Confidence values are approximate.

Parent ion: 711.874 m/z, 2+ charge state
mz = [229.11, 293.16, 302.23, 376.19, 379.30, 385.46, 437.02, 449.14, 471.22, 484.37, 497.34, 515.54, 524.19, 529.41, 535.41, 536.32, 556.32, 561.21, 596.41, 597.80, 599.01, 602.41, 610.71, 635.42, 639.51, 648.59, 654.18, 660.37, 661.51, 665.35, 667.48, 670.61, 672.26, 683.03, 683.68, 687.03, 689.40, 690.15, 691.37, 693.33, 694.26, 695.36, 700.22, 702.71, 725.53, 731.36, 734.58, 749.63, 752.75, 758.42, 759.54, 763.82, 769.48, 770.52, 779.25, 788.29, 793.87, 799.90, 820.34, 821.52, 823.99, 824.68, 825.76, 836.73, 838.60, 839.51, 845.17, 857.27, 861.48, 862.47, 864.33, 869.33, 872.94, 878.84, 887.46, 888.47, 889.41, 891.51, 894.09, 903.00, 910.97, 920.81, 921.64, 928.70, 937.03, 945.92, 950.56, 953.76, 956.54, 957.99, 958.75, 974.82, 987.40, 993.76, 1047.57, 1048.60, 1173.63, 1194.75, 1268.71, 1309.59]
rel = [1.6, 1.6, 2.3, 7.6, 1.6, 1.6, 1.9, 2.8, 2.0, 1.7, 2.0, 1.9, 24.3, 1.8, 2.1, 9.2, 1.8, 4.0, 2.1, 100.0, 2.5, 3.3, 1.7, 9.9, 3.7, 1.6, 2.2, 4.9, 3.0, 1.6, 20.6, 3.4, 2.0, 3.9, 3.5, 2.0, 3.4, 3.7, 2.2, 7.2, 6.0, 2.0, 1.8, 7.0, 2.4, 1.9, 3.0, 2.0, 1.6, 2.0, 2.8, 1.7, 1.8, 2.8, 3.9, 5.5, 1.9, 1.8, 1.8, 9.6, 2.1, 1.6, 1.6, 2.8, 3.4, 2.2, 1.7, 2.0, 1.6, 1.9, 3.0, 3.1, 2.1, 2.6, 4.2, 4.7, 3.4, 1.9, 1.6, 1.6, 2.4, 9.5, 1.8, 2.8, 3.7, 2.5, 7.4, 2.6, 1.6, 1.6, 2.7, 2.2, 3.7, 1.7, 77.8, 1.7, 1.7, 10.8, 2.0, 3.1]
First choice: LDFPESVVSFFK[+8.0142]
Conf.: high
Other candidates: -
Molecular formula: C63[13C]6H99N11[15N]2O19
Theoretical neutral mass: 1421.7322 Da
Bonds covered: 11 of 11
Source protein: Pyruvate carboxylase (pycA, A0A0H3JRU9)
Residues whose order the peaks leave open: none
Labelled peaks:
m/z 302.23: y2
m/z 376.19: b3
m/z 449.14: y3
m/z 524.19: y9^2+
m/z 536.32: y4
m/z 597.80: y10^2+
m/z 602.41: b5
m/z 635.42: y5
m/z 689.40: b6
m/z 734.58: y6
m/z 788.29: b7
m/z 821.52: y7
m/z 887.46: b8
m/z 950.56: y8
m/z 1047.57: y9
m/z 1048.60: y9 isotope
m/z 1194.75: y10
m/z 1268.71: b11
m/z 1309.59: y11

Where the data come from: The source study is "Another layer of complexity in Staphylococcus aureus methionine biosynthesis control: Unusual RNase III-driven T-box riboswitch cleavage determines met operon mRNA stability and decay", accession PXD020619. The analysed material came from Staphylococcus aureus subsp. aureus str. Newman. Protease used: trypsin. Fragmentation mode: CID. Expect fragment mass errors of up to 0.5 m/z.